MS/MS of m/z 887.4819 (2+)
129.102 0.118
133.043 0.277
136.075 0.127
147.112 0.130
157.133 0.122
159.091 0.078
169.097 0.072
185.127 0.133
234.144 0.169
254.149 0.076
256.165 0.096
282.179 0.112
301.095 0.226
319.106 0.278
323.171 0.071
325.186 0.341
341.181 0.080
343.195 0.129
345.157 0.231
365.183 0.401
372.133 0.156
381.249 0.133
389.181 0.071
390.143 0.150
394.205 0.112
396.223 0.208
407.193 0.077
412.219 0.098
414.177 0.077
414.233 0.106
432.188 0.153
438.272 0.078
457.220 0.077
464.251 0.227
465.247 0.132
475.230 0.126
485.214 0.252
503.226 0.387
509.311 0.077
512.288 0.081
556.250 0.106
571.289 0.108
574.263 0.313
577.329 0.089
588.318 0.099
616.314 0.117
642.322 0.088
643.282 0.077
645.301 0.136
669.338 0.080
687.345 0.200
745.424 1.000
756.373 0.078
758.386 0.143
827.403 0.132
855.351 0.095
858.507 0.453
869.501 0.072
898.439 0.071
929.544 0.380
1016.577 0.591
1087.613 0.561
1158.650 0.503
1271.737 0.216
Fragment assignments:
m/z 147.112: y(1)
m/z 234.144: y(2)
m/z 365.183: y(3)
m/z 464.251: y(4)
m/z 577.329: y(5)
m/z 745.424: y(7)
m/z 858.507: y(8)
m/z 929.544: y(9)
m/z 1016.577: y(10)
m/z 1087.613: y(11)
m/z 1158.650: y(12)
m/z 1271.737: y(13)
m/z 185.127: b(2)
m/z 345.157: b(3)
m/z 432.188: b(4)
m/z 503.226: b(5)
m/z 616.314: b(6)
m/z 687.345: b(7)
m/z 758.386: b(8)
m/z 129.102: y(1)-H2O
m/z 414.177: b(4)-H2O
m/z 485.214: b(5)-H2O
m/z 669.338: b(7)-H2O
m/z 827.403: b(9)-H2O
m/z 898.439: b(10)-H2O
m/z 157.133: a(2)
m/z 475.230: a(5)
m/z 588.318: a(6)
m/z 169.097: internal PA
m/z 256.165: internal ALA
m/z 282.179: internal ALP
m/z 301.095: internal C[Carbamidomethyl]SA-H2O
m/z 319.106: internal C[Carbamidomethyl]SA
m/z 343.195: internal SALA
m/z 381.249: internal PALV
m/z 512.288: internal PALVM
m/z 133.043: imm C(cam)
Leading candidate: AIC[Carbamidomethyl]SALAASALPALVMSK [99%]
Modified residues: carbamidomethylation on C3 | Bond coverage: 15 of 17 | Source protein: Large ribosomal subunit protein uL4 (RPL4, P36578) | Position in protein: 123-140 | Protein's organism: Homo sapiens | Measured neutral mass: 1772.949 Da | Residues whose order the peaks leave open: A1-I2, P12-A13

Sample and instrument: The sample originates from Homo sapiens. Ions fragmented via HCD.